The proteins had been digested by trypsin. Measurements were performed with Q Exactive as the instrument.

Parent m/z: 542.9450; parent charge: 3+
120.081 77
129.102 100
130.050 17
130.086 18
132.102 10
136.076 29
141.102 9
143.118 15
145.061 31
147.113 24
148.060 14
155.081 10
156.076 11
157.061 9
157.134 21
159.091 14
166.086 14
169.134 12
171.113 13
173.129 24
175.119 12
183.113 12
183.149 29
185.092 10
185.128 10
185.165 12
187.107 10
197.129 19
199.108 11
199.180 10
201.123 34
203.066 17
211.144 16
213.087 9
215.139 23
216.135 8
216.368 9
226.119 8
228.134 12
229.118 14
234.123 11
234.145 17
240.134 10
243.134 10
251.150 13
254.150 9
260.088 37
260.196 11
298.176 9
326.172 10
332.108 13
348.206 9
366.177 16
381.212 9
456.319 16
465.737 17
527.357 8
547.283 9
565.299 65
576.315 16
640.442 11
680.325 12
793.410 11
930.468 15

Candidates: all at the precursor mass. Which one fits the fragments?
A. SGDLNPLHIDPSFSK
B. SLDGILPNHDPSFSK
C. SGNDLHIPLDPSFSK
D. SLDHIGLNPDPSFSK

Candidate A.

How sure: 90%
Peaks accounted for:
- 147.113: y1
- 234.145: y2
- 381.212: y3
- 565.299: y5
- 680.325: y6
- 793.410: y7
- 930.468: y8
- 465.737: y8^2
- 145.061: b2
- 260.088: b3
- 129.102: y1-18
- 130.086: y1-17
- 216.135: y2-18
- 547.283: y5-18
- 326.172: int(IDP)
- 348.206: int(PLH)
- 366.177: int(HID)
- 576.315: int(PLHID)
- 120.081: imm. F